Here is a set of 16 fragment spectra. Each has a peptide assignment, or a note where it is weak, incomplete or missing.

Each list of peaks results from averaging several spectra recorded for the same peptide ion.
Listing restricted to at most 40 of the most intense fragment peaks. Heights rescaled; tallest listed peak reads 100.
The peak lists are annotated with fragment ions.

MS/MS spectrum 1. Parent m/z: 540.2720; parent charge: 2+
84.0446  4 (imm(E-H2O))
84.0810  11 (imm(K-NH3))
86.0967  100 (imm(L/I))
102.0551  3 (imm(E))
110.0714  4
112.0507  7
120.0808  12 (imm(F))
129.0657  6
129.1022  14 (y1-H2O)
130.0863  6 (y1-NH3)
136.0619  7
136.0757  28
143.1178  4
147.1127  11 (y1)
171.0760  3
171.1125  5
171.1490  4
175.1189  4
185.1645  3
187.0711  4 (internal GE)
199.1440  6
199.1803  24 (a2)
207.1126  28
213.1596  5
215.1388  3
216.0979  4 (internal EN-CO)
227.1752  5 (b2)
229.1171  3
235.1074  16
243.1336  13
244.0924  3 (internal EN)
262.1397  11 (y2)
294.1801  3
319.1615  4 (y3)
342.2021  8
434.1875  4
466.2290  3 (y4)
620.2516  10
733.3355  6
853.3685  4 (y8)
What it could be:
- LLSGENFGDK, 99%
Molecular formula: C47H74N12O17
Monoisotopic mass: 1078.5295 Da
Bond coverage: 5 of 9
Protein's organism: Escherichia coli
Stretches of unproven order: S3-N6

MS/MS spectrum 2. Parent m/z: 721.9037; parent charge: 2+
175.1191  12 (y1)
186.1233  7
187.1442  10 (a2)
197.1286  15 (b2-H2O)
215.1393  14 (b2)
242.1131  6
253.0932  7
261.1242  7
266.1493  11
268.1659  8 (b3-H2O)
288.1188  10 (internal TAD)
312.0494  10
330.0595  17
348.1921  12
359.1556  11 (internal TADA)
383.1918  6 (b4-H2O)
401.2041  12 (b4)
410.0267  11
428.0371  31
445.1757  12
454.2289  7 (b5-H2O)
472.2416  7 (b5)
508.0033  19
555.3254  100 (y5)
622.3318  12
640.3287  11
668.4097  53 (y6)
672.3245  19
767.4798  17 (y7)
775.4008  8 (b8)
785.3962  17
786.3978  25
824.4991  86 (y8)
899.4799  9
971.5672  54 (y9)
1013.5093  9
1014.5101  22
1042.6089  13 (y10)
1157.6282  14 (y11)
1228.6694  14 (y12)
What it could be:
- LTADAFGVLPPVSR, 99%
Molecular formula: C66H107N17O19
Monoisotopic mass: 1441.7929 Da
Bond coverage: 9 of 13
Protein's organism: Escherichia coli
Stretches of unproven order: L1-T2, P10-S13

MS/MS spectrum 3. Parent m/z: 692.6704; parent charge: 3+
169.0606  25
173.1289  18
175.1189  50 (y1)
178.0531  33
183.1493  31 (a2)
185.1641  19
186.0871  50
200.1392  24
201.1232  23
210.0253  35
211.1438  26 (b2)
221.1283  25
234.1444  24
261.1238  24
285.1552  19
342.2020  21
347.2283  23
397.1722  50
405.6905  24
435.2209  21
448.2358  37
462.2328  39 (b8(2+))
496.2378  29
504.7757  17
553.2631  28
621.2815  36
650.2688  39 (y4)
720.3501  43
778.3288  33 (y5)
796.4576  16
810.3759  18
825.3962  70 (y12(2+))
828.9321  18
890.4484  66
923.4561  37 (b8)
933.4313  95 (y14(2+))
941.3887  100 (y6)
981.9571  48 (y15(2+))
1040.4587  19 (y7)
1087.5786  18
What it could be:
- LPSEPRENIVYQC(cam)WER, 99%
Molecular formula: C91H138N26O28S
Monoisotopic mass: 2074.9895 Da
Bond coverage: 9 of 15
Protein's organism: Escherichia coli
Stretches of unproven order: S3-E4, P5-N8, C13-E15

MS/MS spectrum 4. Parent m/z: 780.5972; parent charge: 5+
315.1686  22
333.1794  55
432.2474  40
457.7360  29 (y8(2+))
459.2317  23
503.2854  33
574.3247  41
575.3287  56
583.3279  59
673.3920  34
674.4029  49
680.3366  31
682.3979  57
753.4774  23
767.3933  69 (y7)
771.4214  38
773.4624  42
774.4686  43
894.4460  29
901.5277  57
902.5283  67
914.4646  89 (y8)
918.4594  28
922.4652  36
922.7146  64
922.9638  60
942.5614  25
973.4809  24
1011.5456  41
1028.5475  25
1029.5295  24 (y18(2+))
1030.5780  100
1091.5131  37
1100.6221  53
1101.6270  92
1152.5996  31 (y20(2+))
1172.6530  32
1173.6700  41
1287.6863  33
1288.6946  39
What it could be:
- LVLADNQKQDDNLQFVIEKTDDLDTLFGNNHGLR, 60%

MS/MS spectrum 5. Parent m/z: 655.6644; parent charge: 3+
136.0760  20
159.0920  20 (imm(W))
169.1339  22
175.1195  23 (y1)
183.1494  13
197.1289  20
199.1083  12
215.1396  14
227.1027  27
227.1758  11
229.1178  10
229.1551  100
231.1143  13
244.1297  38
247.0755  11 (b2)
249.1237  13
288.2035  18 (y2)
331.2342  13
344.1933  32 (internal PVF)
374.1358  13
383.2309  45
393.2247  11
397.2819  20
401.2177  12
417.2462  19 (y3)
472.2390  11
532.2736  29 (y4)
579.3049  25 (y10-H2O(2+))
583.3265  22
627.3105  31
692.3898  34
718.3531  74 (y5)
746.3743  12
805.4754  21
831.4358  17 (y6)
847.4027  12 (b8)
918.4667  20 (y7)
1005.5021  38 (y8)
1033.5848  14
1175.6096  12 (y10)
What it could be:
- MDPVFSIGISSLWDELR, 99%
Molecular formula: C89H137N21O27S
Monoisotopic mass: 1963.9713 Da
Bond coverage: 11 of 16
Stretches of unproven order: M1-D2, P3-I7

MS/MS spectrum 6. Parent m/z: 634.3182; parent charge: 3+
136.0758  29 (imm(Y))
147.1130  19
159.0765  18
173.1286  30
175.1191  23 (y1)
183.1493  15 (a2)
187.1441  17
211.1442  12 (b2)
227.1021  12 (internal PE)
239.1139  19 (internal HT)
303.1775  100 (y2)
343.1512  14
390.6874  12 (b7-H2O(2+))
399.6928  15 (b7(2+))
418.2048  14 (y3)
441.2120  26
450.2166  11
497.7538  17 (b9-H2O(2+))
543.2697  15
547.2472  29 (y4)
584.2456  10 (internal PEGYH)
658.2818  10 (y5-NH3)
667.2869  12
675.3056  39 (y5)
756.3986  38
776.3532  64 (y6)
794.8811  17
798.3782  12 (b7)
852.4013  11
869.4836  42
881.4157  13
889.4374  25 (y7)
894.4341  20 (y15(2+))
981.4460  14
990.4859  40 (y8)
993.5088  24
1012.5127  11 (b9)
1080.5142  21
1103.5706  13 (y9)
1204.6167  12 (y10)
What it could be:
- LPEGYHTLTLTQEDQR, 99%
Molecular formula: C82H129N23O29
Monoisotopic mass: 1899.9327 Da
Bond coverage: 12 of 15
Stretches of unproven order: E3-H6

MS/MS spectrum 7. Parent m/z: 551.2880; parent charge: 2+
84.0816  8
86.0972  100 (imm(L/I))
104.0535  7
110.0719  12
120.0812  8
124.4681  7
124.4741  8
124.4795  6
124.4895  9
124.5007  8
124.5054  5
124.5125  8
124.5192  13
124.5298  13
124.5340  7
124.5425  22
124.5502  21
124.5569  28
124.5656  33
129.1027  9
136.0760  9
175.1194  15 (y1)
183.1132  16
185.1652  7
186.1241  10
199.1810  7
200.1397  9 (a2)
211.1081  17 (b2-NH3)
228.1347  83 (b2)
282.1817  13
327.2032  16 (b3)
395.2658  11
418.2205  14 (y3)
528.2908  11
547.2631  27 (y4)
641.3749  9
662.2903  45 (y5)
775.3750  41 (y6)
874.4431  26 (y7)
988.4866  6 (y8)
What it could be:
- LNVIDEGWR, 99%
Molecular formula: C49H76N14O15
Monoisotopic mass: 1100.5615 Da
Bond coverage: 7 of 8
Protein's organism: Escherichia coli
Stretches of unproven order: G7-W8

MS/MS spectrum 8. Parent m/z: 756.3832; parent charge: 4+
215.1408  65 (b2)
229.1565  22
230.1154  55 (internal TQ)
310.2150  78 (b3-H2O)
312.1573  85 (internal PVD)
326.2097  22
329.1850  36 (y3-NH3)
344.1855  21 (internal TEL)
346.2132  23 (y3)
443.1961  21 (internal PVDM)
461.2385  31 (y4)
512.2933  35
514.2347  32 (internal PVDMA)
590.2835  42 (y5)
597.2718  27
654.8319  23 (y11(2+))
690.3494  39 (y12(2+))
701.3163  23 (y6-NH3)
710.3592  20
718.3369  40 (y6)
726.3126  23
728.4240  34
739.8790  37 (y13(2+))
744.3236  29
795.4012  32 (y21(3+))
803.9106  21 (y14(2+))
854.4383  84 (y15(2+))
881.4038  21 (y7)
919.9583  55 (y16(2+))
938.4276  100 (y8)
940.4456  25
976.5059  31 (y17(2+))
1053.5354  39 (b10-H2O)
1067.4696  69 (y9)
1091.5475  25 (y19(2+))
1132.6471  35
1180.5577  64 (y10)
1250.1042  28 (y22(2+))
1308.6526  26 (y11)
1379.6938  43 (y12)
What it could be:
- LTIPVDMATELMTQVAKLEGYQEDQAK, 99%
Molecular formula: C131H216N32O45S2
Monoisotopic mass: 3021.5039 Da
Bond coverage: 19 of 26
Stretches of unproven order: L1-T2, I3-V5, M7-A8, T9-E10, Q25-K27

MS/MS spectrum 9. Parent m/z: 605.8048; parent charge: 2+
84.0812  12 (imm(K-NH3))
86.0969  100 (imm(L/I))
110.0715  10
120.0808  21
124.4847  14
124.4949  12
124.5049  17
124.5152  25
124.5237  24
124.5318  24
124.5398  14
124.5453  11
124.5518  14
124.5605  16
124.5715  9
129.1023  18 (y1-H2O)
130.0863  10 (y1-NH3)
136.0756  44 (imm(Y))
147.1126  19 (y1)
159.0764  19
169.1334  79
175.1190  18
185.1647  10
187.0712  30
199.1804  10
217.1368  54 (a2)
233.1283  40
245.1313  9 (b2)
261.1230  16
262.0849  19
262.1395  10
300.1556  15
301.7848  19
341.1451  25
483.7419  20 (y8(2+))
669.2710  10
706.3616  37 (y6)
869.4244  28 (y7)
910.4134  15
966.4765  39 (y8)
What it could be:
- LMPYTDETLK, 90%
Molecular formula: C54H87N11O18S
Monoisotopic mass: 1209.5951 Da
Bond coverage: 4 of 9
Protein's organism: Escherichia coli
Stretches of unproven order: L1-M2, T5-L9

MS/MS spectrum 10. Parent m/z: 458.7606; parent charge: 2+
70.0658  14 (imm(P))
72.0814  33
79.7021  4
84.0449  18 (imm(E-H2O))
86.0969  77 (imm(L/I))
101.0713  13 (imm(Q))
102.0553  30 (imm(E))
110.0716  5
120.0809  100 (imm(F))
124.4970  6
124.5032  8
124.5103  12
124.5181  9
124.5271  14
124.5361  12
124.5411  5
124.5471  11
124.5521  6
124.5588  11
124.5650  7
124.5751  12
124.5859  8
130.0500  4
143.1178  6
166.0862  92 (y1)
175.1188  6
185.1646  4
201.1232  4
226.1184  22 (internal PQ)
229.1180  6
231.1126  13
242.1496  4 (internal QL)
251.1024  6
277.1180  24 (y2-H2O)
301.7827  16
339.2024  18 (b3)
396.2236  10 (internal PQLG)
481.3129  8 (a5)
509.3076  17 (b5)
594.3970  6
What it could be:
- LPQLGIEF, 90%
Molecular formula: C44H69N9O12
Monoisotopic mass: 915.5066 Da
Bond coverage: 3 of 7
Protein's organism: Escherichia coli
Stretches of unproven order: L1-Q3, L4-G5, I6-E7

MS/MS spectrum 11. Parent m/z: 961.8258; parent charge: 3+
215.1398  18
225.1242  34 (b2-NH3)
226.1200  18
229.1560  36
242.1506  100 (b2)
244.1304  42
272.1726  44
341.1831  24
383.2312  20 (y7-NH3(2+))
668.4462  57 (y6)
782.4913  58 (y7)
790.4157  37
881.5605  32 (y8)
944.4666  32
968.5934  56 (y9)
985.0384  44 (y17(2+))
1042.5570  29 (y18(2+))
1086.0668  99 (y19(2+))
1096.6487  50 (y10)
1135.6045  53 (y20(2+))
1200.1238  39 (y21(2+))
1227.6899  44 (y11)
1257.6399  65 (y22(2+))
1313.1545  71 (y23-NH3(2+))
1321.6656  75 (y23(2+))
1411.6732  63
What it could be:
- LQQDEVSDSERQQLMQSVNPALVLR, 99%
Molecular formula: C120H203N37O43S
Monoisotopic mass: 2882.4556 Da
Bond coverage: 13 of 24
Protein's organism: Escherichia coli
Stretches of unproven order: L1-Q2, S9-L14, P20-R25

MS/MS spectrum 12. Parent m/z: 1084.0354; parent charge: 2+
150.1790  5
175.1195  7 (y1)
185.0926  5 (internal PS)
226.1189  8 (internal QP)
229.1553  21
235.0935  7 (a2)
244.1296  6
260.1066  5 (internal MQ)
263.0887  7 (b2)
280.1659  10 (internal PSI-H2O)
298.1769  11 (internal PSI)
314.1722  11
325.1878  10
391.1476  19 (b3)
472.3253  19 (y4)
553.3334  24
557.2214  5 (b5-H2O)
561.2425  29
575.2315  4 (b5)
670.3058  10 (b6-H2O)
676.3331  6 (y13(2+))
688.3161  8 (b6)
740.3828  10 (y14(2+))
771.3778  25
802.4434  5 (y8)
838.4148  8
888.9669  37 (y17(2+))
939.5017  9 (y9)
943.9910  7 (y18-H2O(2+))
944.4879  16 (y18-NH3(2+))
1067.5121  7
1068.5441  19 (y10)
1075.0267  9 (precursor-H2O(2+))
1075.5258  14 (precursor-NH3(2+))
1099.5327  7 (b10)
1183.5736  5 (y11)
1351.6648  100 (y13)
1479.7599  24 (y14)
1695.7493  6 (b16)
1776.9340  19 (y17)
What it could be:
- MMQPSIKPADEHSAGDIIAR, 99%
Molecular formula: C91H151N27O30S2
Monoisotopic mass: 2166.0562 Da
Bond coverage: 11 of 19
Protein's organism: Escherichia coli
Stretches of unproven order: P4-S5, P8-A9, S13-D16, I17-A19

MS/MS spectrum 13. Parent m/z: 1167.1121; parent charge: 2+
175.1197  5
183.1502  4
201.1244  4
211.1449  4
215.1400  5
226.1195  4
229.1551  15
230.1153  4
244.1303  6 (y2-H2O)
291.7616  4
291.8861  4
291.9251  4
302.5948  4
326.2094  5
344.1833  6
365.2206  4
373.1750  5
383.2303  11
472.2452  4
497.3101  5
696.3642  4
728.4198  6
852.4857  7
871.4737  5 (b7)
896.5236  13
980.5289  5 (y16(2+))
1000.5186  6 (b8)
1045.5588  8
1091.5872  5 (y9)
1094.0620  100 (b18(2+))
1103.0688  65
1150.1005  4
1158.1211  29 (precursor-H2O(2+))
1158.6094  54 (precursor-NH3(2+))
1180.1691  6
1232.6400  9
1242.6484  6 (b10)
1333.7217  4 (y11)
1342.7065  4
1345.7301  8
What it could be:
- LMEVIREELELVREQFGDK, 90%
Molecular formula: C102H169N27O33S
Monoisotopic mass: 2332.2097 Da
Bond coverage: 5 of 18
Protein's organism: Escherichia coli
Stretches of unproven order: L1-E3, V4-E7, L9-E10, L11-D18

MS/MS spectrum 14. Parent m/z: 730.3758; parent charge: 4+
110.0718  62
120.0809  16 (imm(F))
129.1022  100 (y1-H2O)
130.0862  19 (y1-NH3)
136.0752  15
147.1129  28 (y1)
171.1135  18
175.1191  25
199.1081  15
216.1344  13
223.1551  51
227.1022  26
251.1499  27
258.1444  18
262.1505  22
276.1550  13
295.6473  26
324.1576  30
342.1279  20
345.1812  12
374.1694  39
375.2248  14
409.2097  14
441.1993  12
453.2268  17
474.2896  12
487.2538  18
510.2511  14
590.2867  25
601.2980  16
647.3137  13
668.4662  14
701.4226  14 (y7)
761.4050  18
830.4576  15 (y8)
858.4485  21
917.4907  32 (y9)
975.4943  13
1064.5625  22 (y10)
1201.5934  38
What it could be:
- LTTC(cam)N(deam)IPVPSDVRVATEFSETAPATLK, 60%

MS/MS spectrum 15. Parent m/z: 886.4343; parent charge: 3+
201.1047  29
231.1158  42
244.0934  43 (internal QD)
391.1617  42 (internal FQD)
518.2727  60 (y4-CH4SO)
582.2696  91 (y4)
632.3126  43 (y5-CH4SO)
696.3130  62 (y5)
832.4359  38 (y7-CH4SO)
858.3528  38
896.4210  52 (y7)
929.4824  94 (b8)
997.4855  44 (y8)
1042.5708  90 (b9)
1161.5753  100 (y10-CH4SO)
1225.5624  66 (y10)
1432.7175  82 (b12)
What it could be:
- LRAEQISMIFQDPMTSLNPYM(ox)R, 90%
Molecular formula: C115H185N31O35S3
Monoisotopic mass: 2656.2812 Da
Bond coverage: 7 of 21
Protein's organism: Escherichia coli
Stretches of unproven order: L1-M8, F10-D12, P13-M14, S16-L17, P19-R22

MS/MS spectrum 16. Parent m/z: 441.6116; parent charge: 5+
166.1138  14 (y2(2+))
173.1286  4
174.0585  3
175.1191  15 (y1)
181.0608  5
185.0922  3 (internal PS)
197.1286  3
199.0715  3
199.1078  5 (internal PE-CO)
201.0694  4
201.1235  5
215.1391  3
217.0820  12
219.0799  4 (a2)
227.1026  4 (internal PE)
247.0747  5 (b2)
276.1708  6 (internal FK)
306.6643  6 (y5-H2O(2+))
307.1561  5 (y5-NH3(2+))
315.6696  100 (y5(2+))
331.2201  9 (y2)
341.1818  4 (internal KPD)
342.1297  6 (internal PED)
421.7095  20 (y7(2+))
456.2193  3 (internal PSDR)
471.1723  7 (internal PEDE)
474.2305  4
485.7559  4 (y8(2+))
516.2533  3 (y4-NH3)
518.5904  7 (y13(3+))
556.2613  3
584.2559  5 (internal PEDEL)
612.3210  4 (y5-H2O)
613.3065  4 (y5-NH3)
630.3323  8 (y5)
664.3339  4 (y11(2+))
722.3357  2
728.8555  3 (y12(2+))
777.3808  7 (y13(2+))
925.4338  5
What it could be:
- MDEFKPEDELKPDPSDRR, 99%
Molecular formula: C93H146N26O34S
Monoisotopic mass: 2203.0215 Da
Bond coverage: 9 of 17
Protein's organism: Escherichia coli
Stretches of unproven order: M1-D2, E3-K5, D8-L10, P12-D13, P14-D16

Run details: The sample is from Escherichia coli. Dissociation method: HCD.